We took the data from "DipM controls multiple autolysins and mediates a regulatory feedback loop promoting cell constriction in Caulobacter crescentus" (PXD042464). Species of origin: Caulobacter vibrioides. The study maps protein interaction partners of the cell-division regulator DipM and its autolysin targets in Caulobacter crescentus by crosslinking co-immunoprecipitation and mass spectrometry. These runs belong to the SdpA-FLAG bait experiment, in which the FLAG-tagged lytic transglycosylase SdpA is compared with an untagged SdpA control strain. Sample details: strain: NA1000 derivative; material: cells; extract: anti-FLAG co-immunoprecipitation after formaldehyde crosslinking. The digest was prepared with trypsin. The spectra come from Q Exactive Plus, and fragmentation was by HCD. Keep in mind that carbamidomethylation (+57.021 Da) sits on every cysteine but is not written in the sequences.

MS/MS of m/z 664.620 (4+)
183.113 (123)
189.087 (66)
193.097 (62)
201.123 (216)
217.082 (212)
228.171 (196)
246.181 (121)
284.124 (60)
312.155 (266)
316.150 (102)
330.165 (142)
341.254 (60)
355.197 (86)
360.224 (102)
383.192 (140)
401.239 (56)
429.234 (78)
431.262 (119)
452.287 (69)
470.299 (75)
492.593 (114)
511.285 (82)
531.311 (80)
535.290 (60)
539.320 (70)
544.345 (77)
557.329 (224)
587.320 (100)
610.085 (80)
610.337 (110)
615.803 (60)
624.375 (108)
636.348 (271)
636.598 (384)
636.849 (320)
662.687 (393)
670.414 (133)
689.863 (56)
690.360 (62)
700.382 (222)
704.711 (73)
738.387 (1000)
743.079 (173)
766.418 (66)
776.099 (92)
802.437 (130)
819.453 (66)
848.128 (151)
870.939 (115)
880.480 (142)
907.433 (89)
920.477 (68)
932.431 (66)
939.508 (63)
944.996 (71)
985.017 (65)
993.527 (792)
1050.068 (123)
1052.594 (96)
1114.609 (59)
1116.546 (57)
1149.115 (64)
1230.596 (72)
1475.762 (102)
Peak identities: y13^2 738.387 | y18^2 993.527 | y18^3 662.687 | y23^4 isotope 636.598 | y23^4 2nd isotope 636.849 | y23^4 636.348 | b3-H2O 312.155 | b5 557.329 | y19^3 700.382 | b2 201.123 | internal-SE 217.082 | y2-H2O 228.171 | y20^3 743.079 | y23^3 848.128 | y16^2 880.480 | b3 330.165 | internal-PEGV 383.192 | b6 670.414 | y14^2 802.437 | y19^2 1050.068 | b2-H2O 183.113 | y2 246.181 | y4 431.262 | y13^3 492.593 | y13 1475.762 | y3 360.224 | internal-SEV 316.150 | y16^3 587.320 | b10 1052.594 | y21^3 776.099 | internal-PEGVK 511.285 | y9^2 531.311 | b4 429.234 | y5 544.345 | internal-EVKL 470.299 | b19^3 704.711 | y17^2 944.996 | b5-H2O 539.320 | internal-SE-CO 189.087 | y18-NH3^2 985.017 | y12^2 isotope 690.360 | internal-PEG 284.124 | y14^3 535.290 | internal-VKL 341.254 | a4 401.239 | y12^2 689.863
Peptide candidates:
1. ISEVKLPEGVKPAMDRDFVIANVK [99%]
Theoretical neutral mass: 2654.4466 Da; Share of listed intensity explained: 85%; From protein: Large ribosomal subunit protein bL25 (rplY, B8GZU9); Species: Caulobacter vibrioides; Neutral mass: 2654.451 Da; Order not fixed by the main ion series: G9-V10, A13-D15, R16-V19, V23-K24